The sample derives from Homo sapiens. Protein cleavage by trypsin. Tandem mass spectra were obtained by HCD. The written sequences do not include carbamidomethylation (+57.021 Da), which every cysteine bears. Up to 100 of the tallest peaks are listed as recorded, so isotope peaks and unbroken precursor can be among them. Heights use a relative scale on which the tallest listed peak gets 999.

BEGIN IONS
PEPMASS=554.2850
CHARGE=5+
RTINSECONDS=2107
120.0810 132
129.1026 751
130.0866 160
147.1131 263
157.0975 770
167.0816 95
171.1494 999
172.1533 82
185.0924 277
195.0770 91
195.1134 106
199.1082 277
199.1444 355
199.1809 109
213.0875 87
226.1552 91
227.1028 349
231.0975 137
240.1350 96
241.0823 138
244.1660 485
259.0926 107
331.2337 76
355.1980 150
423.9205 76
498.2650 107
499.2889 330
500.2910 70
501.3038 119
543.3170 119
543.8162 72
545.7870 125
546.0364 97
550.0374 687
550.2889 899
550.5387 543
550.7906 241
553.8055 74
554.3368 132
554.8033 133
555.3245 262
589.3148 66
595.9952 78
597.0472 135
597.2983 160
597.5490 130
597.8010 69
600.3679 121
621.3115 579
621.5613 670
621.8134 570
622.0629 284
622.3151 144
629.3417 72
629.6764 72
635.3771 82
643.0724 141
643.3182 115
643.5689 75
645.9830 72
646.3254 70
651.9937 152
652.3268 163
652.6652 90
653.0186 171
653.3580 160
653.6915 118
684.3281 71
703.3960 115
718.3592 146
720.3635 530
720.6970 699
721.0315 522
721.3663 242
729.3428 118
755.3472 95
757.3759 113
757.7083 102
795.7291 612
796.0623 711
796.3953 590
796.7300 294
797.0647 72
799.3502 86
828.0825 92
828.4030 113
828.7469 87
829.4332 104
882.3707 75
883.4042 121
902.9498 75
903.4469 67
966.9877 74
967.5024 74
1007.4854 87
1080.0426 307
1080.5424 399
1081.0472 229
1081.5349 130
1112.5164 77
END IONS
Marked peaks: y1 = 147.1131, y3 = 331.2337, y5 = 589.3148, y6 = 718.3592, y16++ = 902.9498, y17++ = 966.9877, y19++ = 1080.0426, y19+++ = 720.3635, y21+++ = 795.7291, y22+++ = 828.0825, b2 = 199.1444, y1-H2O = 129.1026, y1-NH3 = 130.0866, y7-NH3 = 829.4332, a2 = 171.1494, internal PEK = 355.1980, a2 isotope = 172.1533, y19+++ isotope = 720.6970, y19+++ 2nd isotope = 721.0315, y19+++ 3rd isotope = 721.3663, y21+++ isotope = 796.0623, y21+++ 2nd isotope = 796.3953, y21+++ 3rd isotope = 796.7300, y16++ isotope = 903.4469, y19++ isotope = 1080.5424, y19++ 2nd isotope = 1081.0472
Potential peptides: {"VVSPPEPEKEEAAKEEATKEEEAIK": 0.99}
Modified residues: none; Formula: C119H195N29O46; Mass error: +2.7 ppm; Share of listed intensity explained: 39%; Backbone bonds with an ion: 10 of 24; Stretches of unproven order: P5-E6, P7-E8, E10-K19, A23-I24